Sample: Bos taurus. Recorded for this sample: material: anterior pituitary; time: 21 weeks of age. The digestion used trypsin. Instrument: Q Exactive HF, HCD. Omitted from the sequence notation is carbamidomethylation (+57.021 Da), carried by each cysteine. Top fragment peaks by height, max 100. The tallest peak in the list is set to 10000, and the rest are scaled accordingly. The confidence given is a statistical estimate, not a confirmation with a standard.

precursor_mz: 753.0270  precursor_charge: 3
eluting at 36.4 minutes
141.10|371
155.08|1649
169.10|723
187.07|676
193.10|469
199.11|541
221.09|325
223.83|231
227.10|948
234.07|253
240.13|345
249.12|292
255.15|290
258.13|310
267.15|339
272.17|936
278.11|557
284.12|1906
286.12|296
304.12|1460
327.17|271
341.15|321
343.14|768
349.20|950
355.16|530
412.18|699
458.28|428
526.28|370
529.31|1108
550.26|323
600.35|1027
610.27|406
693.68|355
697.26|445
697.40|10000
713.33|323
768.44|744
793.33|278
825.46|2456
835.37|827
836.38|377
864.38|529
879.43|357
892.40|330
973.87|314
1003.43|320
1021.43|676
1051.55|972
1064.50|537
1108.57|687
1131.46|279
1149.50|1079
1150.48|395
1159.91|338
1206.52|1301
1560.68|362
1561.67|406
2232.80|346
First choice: GPMGPP(ox)GPQGEQGPEGAPAASVPR
ID confidence: medium, 75%
Alternatives: GPM(ox)GPPGPQGEQGPEGAPAASVPR [very low, 15%]; GPMGP(ox)PGPQGEQGPEGAPAASVPR [very low, 5%]
The fragments leave the site open.
Measured neutral mass: 2256.059 Da
Labelled peaks for the first candidate: 272.17 is y2 +PR | 458.28 is y4 +SV | 529.31 is y5 +A | 600.35 is y6 +A | 697.40 is y7 +P | 349.20 is y7^2+ | 768.44 is y8 +A | 825.46 is y9 +G | 1051.55 is y11 +PE | 526.28 is y11^2+ | 1108.57 is y12 +G | 155.08 is b2 +GP | 286.12 is b3 +M | 343.14 is b4 +G | 610.27 is b7 +PP(ox)G | 835.37 is b9 +PQ | 892.40 is b10 +G | 1021.43 is b11 +E | 1149.50 is b12 +Q | 1206.52 is b13 +G | 1560.68 is b17 | 255.15 is y2-NH3 | 1003.43 is b11-H2O | 258.13 is a3 | 141.10 is int. AP-CO | 169.10 is int. AP | 187.07 is int. GE | 199.11 is int. PE-CO | 227.10 is int. PE | 240.13 is int. APA | 284.12 is int. GPE | 327.17 is int. PAAS | 341.15 is int. GPEG | 355.16 is int. PEGA | 412.18 is int. PQGE | 550.26 is int. PP(ox)GPQG | 1561.67 is b17 isotope